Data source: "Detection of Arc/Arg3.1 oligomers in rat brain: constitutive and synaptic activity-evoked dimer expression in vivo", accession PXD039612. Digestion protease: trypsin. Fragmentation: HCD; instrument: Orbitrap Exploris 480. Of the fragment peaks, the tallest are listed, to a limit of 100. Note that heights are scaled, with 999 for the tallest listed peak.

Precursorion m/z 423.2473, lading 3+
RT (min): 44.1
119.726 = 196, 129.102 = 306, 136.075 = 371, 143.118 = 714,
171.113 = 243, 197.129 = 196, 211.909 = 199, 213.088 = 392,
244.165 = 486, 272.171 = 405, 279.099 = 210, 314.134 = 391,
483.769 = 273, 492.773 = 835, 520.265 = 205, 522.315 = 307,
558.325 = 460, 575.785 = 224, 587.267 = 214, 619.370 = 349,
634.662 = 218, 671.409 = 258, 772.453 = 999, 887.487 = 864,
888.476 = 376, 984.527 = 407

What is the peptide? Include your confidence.
GLIPDTLEGKPK
Est. probability: 0.99

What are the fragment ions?
ion	m/z
y(1)-H2O	129.102
a(2)	143.118
b(2)	171.113
internal-PD	213.088
y(2)	244.165
internal-PDT	314.134
y(9)-H2O²⁺	483.769
y(9)²⁺	492.773
y(5)	558.325
y(6)	671.409
y(7)	772.453
y(8)	887.487
y(9)	984.527

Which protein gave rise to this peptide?
Serine racemase (Srr, Q76EQ0), residues 66 to 77.

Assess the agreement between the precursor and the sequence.
The theoretical m/z is 423.2467, which gives an error of +1.4 ppm.

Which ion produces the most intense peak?
You are looking at y(7) at m/z 772.453, which corresponds to the last 7 residues (TLEGKPK), charge 1+.

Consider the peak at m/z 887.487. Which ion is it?
m/z: 887.487 | Ion: y(8) | Description: the last 8 residues (DTLEGKPK), charge 1+